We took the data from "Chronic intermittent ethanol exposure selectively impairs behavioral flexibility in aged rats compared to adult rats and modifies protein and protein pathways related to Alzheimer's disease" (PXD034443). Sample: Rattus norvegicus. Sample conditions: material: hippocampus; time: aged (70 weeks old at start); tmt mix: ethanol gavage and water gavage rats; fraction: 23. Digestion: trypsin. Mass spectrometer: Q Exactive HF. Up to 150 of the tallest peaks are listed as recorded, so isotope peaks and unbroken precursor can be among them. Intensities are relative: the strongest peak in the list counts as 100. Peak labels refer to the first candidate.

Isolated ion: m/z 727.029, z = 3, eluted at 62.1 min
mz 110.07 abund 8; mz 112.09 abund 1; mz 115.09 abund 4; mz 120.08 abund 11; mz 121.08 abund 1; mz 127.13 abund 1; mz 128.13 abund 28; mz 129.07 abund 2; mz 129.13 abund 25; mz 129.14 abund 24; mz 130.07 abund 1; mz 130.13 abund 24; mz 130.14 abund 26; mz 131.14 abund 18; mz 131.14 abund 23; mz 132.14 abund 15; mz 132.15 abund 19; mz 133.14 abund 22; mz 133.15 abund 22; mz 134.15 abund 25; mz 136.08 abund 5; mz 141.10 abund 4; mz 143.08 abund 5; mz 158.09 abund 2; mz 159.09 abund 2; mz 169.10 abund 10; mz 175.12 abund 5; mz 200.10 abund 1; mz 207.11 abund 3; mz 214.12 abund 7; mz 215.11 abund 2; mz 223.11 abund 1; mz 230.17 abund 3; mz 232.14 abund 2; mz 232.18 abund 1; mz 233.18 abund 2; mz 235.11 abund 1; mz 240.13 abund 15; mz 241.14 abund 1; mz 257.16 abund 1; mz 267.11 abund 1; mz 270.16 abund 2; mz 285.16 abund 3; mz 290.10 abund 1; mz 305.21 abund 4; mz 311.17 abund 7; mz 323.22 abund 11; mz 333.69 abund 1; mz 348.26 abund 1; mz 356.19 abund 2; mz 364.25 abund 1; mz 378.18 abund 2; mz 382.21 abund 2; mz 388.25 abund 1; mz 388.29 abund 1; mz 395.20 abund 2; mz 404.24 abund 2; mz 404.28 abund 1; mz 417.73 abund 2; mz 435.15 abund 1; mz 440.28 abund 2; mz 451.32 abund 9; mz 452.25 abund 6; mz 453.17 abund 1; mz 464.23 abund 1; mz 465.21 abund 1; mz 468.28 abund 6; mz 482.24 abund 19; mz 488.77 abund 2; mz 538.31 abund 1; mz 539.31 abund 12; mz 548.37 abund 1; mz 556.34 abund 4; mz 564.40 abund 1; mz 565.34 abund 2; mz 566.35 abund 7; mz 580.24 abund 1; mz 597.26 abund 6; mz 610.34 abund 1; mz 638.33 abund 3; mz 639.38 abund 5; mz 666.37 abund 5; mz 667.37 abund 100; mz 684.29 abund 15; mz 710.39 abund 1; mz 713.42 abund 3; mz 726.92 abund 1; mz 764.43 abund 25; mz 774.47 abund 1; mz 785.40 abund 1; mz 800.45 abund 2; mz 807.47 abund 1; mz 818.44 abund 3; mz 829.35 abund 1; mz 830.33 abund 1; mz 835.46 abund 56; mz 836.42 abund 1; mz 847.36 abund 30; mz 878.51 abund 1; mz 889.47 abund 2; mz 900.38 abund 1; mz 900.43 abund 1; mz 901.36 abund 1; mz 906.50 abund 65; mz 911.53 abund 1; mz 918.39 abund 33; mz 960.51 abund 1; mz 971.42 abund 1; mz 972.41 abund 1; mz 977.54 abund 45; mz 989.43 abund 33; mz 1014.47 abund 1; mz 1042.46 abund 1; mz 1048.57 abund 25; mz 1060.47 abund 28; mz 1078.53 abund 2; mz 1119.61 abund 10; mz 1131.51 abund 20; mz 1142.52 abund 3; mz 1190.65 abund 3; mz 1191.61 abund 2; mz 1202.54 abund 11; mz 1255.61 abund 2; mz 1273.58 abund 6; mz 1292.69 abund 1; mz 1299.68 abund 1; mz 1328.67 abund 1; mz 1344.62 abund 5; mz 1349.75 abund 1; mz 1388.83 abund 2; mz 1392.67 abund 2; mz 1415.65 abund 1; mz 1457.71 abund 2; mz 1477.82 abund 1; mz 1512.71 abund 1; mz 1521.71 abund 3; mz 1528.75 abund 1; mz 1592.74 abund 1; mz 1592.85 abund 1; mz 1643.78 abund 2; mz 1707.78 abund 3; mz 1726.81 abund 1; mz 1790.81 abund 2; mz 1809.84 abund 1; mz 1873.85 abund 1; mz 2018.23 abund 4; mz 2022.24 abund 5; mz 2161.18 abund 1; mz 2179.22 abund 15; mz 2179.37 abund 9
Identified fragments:
y(1) +R: 175.12
y(2) +G: 232.14
y(3) +Y: 395.20
y(4) +S: 482.24
y(5) +D: 597.26
y(6) +S: 684.29
y(7) +Y: 847.36
y(8) +A: 918.39
y(9) +A: 989.43
y(10) +A: 1060.47
y(11) +A: 1131.51
y(12) +A: 1202.54
y(13) +A: 1273.58
y(14) +A: 1344.62
y(15) +A: 1415.65
y(16) +P: 1512.71
b(1) +(+304.21)-Y: 468.28
b(2) +A: 539.31
b(3) +Q: 667.37
b(4) +P: 764.43
b(5) +A: 835.46
b(6) +A: 906.50
b(7) +A: 977.54
b(8) +A: 1048.57
b(9) +A: 1119.61
b(10) +A: 1190.65
y(1)-NH3: 158.09
y(2)-NH3: 215.11
y(3)-NH3: 378.18
y(4)-H2O: 464.23
y(4)-NH3: 465.21
y(5)-NH3: 580.24
y(7)-H2O: 829.35
y(7)-NH3: 830.33
y(8)-H2O: 900.38
y(8)-NH3: 901.36
y(9)-H2O: 971.42
y(9)-NH3: 972.41
y(10)-H2O: 1042.46
b(5)-NH3: 818.44
b(6)-NH3: 889.47
b(7)-NH3: 960.51
a(1): 440.28
a(3): 639.38
a(5): 807.47
a(6): 878.51
internal-AA-CO: 115.09
internal-PA-CO: 141.10
internal-AA: 143.08
internal-PA: 169.10
internal-AQ: 200.10
internal-AY-CO: 207.11
internal-AAA: 214.12
internal-AY: 235.11
internal-PAA: 240.13
internal-AAAA: 285.16
internal-SDS: 290.10
internal-PAAA: 311.17
internal-PAAAA: 382.21
R-NH3 immonium: 112.09
Y immonium: 136.08
whole tag: 305.21
reporter: 127.13
reporter: 128.13
reporter: 129.13
reporter: 129.14
reporter: 130.13
reporter: 130.14
reporter: 131.14
reporter: 131.14
reporter: 132.14
reporter: 132.15
reporter: 133.14
reporter: 133.15
reporter: 134.15
internal-PAA iso1: 241.14
Ranked matches:
  (+304.21)-YAQPAAAAAAAAYSDSYGR, probability 99%
Formula: C90[13C]7H144N24[15N]2O31
Calculated mass: 2178.0666 Da
Backbone bonds with an ion: 18 of 18
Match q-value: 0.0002
From protein: RNA binding protein fox-1 homolog (Rbfox3, A6HL63)
Residues: 320-338